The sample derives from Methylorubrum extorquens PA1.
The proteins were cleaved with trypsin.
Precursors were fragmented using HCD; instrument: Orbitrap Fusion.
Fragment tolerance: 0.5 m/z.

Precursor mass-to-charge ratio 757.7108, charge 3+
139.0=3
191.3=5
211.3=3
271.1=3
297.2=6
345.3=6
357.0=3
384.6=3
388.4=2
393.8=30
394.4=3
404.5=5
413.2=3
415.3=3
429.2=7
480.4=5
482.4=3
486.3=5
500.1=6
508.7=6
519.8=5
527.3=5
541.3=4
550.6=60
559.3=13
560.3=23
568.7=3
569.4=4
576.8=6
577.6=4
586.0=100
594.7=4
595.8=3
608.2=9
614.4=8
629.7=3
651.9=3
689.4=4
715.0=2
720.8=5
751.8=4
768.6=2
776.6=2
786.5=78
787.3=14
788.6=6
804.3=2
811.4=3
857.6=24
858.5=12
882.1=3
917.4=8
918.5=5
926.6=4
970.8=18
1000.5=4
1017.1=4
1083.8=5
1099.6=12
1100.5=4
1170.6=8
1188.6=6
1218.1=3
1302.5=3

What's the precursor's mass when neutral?
With 1.00728 as the proton mass, (m/z − 1.00728) × 3 = 2270.111 Da.

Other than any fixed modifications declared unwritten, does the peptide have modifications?
No reportable modification.

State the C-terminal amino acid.
Residue: lysine (K).

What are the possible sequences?
SPEWNSDTVTAILAPEGVDAAK
Posterior probability: 0.99
Next best: n/a

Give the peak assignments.
y7²⁺: 345.3
y8²⁺: 393.8
b10-H2O²⁺: 550.6
b10²⁺: 559.3
y6: 560.3
b11-H2O²⁺: 586.0
b5: 614.4
y7: 689.4
y8-H2O: 768.6
y8: 786.5
y8 iso1: 787.3
y9: 857.6
y9 iso1: 858.5
b8: 917.4
b8 iso1: 918.5
b10-H2O: 1099.6
b11-H2O: 1170.6
b11: 1188.6